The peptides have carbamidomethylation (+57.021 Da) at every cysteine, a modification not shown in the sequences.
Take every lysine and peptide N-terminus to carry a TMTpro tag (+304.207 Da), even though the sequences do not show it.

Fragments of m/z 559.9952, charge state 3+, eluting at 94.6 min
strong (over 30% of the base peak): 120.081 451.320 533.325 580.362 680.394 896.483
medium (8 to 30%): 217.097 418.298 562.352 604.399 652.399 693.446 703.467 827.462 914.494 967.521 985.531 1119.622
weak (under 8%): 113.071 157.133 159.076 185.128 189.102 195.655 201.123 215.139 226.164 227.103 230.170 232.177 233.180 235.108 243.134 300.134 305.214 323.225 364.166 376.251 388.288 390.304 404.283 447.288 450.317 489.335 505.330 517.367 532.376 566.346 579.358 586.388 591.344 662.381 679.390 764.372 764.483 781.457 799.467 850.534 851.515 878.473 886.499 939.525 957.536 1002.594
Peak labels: 451.320 (y1), 226.164 (y1++), 580.362 (y2), 693.446 (y3), 764.483 (y4), 851.515 (y5), 418.298 (b1), 533.325 (b2), 680.394 (b3), 827.462 (b4), 914.494 (b5), 985.531 (b6), 562.352 (y2-H2O), 662.381 (b3-H2O), 896.483 (b5-H2O), 967.521 (b6-H2O), 390.304 (a1), 505.330 (a2), 652.399 (a3), 799.467 (a4), 886.499 (a5), 957.536 (a6), 157.133 (internal-AL-CO), 159.076 (internal-SA), 185.128 (internal-AL), 215.139 (internal-LE-CO), 217.097 (internal-FS-H2O), 235.108 (internal-FS), 243.134 (internal-LE), 120.081 (imm(F)), 305.214 (intact tag)
Peptide call: IDFFSALEK
How sure: confident
Formula: C67[13C]14H126N12[15N]4O21
Monoisotopic mass: 1676.9635 Da
Explained intensity: 85%
Cleavages seen: 8 of 8
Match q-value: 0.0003
Order not shown by the fragments: none

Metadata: Biological source: Rattus norvegicus. Experimental condition: material: hippocampus; time: young adult (8 weeks old at start); tmt mix: ethanol gavage and water gavage rats; fraction: 15. Digestion of the proteins employed trypsin. Measurements were performed with Q Exactive HF as the instrument.